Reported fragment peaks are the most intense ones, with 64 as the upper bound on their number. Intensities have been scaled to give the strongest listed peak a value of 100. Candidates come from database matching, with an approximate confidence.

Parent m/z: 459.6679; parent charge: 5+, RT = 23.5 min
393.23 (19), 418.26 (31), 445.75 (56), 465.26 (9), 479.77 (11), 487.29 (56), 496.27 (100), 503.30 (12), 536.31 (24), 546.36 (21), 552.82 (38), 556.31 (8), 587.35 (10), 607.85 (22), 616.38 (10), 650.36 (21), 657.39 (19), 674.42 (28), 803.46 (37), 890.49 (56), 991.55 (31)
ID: IKFNIKFPTTLTSEQKTGLK, 0.90
Modified residues: none
Molecular formula: C106H176N26O30
Monoisotopic mass: 2293.3046 Da
Mass error: -0.6 ppm
Explained intensity: 78%
Cleavages seen: 9 of 19
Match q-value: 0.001
Residues whose order the peaks leave open: I1-N4, K6-T10, T17-K20
Marked peaks:
mz,ion
393.23,y7-H2O²⁺
418.26,y4
445.75,y8²⁺
496.27,y9²⁺
503.30,b4
536.31,b9-H2O²⁺
546.36,y5
552.82,y10²⁺
616.38,b5
657.39,y6-NH3
674.42,y6
803.46,y7
890.49,y8
991.55,y9

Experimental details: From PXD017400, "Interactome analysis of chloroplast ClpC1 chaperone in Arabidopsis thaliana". The biological source of the sample is Arabidopsis thaliana. Recorded for this sample: material: rosette leaf, StrepTactin affinity eluate. Digestion enzyme: trypsin. Acquisition was done on Q Exactive.